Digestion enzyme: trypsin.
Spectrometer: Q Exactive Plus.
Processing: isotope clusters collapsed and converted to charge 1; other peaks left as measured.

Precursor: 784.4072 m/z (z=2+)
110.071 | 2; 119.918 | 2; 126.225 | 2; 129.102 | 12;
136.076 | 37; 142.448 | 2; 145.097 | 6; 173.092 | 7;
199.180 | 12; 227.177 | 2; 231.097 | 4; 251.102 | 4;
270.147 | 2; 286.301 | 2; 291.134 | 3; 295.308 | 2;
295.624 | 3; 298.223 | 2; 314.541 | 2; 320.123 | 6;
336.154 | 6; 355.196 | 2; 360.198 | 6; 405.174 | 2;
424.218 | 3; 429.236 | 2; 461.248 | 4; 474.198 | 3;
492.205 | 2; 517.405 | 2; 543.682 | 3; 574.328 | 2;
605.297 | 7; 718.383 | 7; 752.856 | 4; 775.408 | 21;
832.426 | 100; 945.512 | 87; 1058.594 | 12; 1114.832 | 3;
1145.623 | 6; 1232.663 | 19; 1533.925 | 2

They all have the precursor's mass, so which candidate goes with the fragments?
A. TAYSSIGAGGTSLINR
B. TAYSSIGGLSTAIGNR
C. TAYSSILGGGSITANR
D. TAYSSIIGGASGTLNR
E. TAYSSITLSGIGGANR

C
Matched fragment ions of the b and y series: 6 for A, 7 for B, 12 for C, 9 for D and 7 for E.

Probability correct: 99%
Interpreted peaks: 136.076 [imm(Y)], 145.097 [a(2)], 173.092 [b(2)], 199.180 [internal IL-CO], 227.177 [internal IL], 251.102 [internal YS], 336.154 [b(3)], 360.198 [y(3)], 405.174 [b(4)-H2O], 461.248 [y(4)], 492.205 [b(5)-H2O], 574.328 [y(5)], 605.297 [b(6)-H2O], 718.383 [y(7)], 775.408 [y(8)], 832.426 [y(9)], 945.512 [y(10)], 1058.594 [y(11)], 1145.623 [y(12)], 1232.663 [y(13)]